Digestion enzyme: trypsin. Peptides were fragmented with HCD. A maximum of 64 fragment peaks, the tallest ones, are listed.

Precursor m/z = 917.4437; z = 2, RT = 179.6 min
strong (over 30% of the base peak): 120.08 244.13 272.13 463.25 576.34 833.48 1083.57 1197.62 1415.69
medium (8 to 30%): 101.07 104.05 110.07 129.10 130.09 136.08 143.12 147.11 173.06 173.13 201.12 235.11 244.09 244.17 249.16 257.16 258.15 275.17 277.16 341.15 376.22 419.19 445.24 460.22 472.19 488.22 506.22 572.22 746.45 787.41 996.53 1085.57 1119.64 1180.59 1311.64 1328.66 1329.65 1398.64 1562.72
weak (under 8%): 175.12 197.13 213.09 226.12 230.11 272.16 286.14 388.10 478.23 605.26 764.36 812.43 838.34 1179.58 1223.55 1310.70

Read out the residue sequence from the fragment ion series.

At charge 2+, a precursor m/z of 917.4437 gives a neutral mass of 1832.873 Da.

We read the y series from the C-terminus, starting from water plus a proton (19.018):
y1 147.11: +128.09 = K
y2 275.17: +128.06 = Q
y3 376.22: +101.05 = T
y4 463.25: +87.03 = S
y5 576.34: +113.09 = L/I
y7 746.45: +170.11 = a gap that may be A + V, or G + L/I (this step gives no order)
y8 833.48: +87.03 = S
y9 996.53: +163.05 = Y
y10 1083.57: +87.04 = S
y11 1197.62: +114.05 = N
y12 1328.66: +131.04 = M
y13 1415.69: +87.03 = S
From: last y ion; to: whole peptide (MH+); difference: 418.19 = a gap (residues unknown)

b series, N-terminal residue first, counted from a proton (1.007):
b2 173.06: +172.05 = a gap that may be D + G (this step gives no order)
b3 272.13: +99.07 = V
b4 419.19: +147.06 = F
b5 506.22: +87.03 = S
b 838.34: +332.12 = a gap (residues unknown)

From these steps alone: {172.05}VFSMNSYS{170.11}LSTQK. I and L are not distinguished.

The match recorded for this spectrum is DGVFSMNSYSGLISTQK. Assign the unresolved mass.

DG weighs 172.048, for the gap of 172.05.
GL weighs 170.106, for the gap of 170.11.
The whole peptide comes to 1832.861 Da, against 1832.873 measured.

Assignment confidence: firm
Peak assignments:
147.11: y1 +K
275.17: y2 +Q
376.22: y3 +T
463.25: y4 +S
576.34: y5 +I
746.45: y7 +GL
833.48: y8 +S
996.53: y9 +Y
1083.57: y10 +S
1197.62: y11 +N
1328.66: y12 +M
1415.69: y13 +S
173.06: b2 +DG
272.13: b3 +V
419.19: b4 +F
506.22: b5 +S
838.34: b8 +MNS
129.10: y1-H2O
130.09: y1-NH3
257.16: y2-H2O
258.15: y2-NH3
445.24: y4-H2O
1180.59: y11-NH3
1311.64: y12-NH3
488.22: b5-H2O
244.13: a3
478.23: a5
173.13: internal-IS-CO
201.12: internal-IS
230.11: internal-TQ
235.11: internal-FS
101.07: Q immonium
104.05: M immonium
120.08: F immonium
136.08: Y immonium